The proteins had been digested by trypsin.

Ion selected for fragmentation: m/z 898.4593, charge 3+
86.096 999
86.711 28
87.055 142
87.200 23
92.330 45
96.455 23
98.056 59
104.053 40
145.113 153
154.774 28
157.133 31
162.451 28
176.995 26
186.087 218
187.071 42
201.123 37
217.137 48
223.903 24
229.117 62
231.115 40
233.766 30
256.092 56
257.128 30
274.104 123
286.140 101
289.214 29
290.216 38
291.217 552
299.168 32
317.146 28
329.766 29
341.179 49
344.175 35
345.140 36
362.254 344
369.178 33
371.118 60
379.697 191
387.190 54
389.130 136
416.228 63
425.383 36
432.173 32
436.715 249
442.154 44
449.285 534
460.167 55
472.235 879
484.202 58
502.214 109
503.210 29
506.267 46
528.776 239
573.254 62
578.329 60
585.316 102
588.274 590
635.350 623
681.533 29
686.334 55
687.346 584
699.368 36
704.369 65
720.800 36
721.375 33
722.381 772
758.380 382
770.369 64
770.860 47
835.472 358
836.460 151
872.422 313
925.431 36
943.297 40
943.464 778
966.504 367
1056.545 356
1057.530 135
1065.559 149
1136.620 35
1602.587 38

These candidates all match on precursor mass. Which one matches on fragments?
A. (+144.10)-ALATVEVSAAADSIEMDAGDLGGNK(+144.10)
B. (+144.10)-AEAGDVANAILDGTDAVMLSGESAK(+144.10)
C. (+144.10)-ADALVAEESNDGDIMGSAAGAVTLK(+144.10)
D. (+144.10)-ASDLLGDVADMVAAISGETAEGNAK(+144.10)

(+144.10)-AEAGDVANAILDGTDAVMLSGESAK(+144.10), option B.

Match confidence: confident
Identified fragments: 86.096 (imm(L/I)), 87.055 (imm(N)), 104.053 (imm(M)), 186.087 (internal-AN), 187.071 (internal-DA), 201.123 (internal-LS), 229.117 (internal-LD), 231.115 (internal-VM), 256.092 (internal-DGT-H2O), 257.128 (internal-ANA), 274.104 (internal-DGT), 286.140 (internal-DVA), 291.217 (y(1)), 345.140 (internal-GTDA), 362.254 (y(2)), 387.190 (internal-LDGT), 389.130 (internal-DGTD), 416.228 (b(3)), 449.285 (y(3)), 578.329 (y(4)), 588.274 (b(5)), 635.350 (y(5)), 687.346 (b(6)), 704.369 (y(6)-H2O), 722.381 (y(6)), 758.380 (b(7)), 835.472 (y(7)), 872.422 (b(8)), 943.464 (b(9)), 966.504 (y(8)), 1056.545 (b(10)), 1065.559 (y(9)), 1136.620 (y(10))